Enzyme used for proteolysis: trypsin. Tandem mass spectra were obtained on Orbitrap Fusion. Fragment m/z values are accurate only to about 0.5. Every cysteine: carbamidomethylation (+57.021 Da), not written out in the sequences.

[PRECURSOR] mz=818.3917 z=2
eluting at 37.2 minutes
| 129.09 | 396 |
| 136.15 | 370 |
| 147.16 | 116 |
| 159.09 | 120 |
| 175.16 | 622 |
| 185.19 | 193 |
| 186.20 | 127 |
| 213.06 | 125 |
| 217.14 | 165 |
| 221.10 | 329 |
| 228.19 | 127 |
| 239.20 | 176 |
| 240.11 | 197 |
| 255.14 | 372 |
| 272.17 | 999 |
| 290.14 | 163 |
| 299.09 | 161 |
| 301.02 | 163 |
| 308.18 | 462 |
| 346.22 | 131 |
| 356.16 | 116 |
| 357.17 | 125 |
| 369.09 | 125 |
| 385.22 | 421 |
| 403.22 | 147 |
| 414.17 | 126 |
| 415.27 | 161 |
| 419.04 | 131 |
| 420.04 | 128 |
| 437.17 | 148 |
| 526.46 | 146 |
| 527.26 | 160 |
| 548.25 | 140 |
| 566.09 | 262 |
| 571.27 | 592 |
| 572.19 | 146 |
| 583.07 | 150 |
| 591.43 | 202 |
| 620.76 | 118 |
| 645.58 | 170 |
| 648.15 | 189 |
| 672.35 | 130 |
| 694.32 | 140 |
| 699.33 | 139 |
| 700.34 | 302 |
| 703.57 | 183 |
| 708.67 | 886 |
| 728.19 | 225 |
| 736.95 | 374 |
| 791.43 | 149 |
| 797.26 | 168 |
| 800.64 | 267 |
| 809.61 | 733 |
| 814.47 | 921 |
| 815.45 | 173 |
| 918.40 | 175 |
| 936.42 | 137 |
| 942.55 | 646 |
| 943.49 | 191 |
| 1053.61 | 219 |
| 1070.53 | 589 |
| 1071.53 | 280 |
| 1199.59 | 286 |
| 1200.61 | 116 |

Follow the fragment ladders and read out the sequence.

At charge 2+, a precursor m/z of 818.3917 gives a neutral mass of 1634.769 Da.

y series, C-terminal residue first, counted from water plus a proton (19.018):
y1 175.16: +156.14 = R
y2 272.17: +97.01 = P
y3 385.22: +113.05 = L/I
y4 571.27: +186.05 = W
y5 700.34: +129.07 = E
y6 814.47: +114.13 = N
y7 942.55: +128.08 = K/Q
y8 1070.53: +127.98 = K/Q
y9 1199.59: +129.06 = E
Last y ion to MH+: 436.19 = a gap, left open

Series: b; read from: N-terminus; start: a proton (1.007):
b2 221.10: +220.09 = maybe G + Y; order not shown
b3 308.18: +87.08 = S
b4 437.17: +128.99 = E
b5 566.09: +128.92 = E
b6 694.32: +128.23 = K/Q
b8 936.42: +242.10 = maybe E + L/I, or K/Q + N; order not shown

The steps fix <220.09>SEE(K/Q)(K/Q)NEWLPR, where a mass stands for residues that they leave open. Each L may be isoleucine.

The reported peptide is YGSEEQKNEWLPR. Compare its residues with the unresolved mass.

- YG: calculated 220.085, observed 220.09
The peptide's calculated mass is 1634.769 Da.

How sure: 99%
Peak assignments: 159.09 -> imm(W); 175.16 -> y1; 221.10 -> b2; 255.14 -> y2-17; 272.17 -> y2; 290.14 -> b3-18; 308.18 -> b3; 385.22 -> y3; 419.04 -> b4-18; 437.17 -> b4; 548.25 -> b5-18; 566.09 -> b5; 571.27 -> y4; 572.19 -> y4 iso1; 694.32 -> b6; 700.34 -> y5; 708.67 -> y11(2+); 736.95 -> y12(2+); 809.61 -> parent-18(2+); 814.47 -> y6; 815.45 -> y6 iso1; 918.40 -> b8-18; 936.42 -> b8; 942.55 -> y7; 943.49 -> y7 iso1; 1070.53 -> y8; 1071.53 -> y8 iso1; 1199.59 -> y9; 1200.61 -> y9 iso1